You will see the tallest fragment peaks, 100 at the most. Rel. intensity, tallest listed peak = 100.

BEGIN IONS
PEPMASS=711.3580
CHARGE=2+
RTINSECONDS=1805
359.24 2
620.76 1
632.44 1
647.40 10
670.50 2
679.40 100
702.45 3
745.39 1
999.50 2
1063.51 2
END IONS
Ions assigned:
mz,ion
632.44,b3 +[+229.1629]-EC[+57.0215]I
745.39,b4 +L
702.45,prec-H2O^2
Ranking:
- [+229.1629]-EC[+57.0215]ILGM[+15.9949]NPSR: 90%
Elemental formula: C55[13C]4H101N16[15N]O19S2
Mass error: +0.6 ppm
Matched intensity: 5%
Backbone bonds with an ion: 2 of 9
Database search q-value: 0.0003
Protein's organism: Homo sapiens
Residues whose order the peaks leave open: E1-I3, G5-R10

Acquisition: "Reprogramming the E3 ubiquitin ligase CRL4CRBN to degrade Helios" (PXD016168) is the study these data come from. Species: Homo sapiens. Recorded for this sample: run type: fraction series; strain: Jurkat; material: cells; health: T-cell acute lymphoblastic leukemia cell line; time: 4 hours; tmt channels: vehicle (DMSO) x3, ALV1 1 µM, ALV2 1 µM; fraction: 3. Digestion protease: trypsin. Acquisition: CID on Orbitrap Fusion Lumos. Fragments were measured at unit resolution, so match them within 0.5 m/z.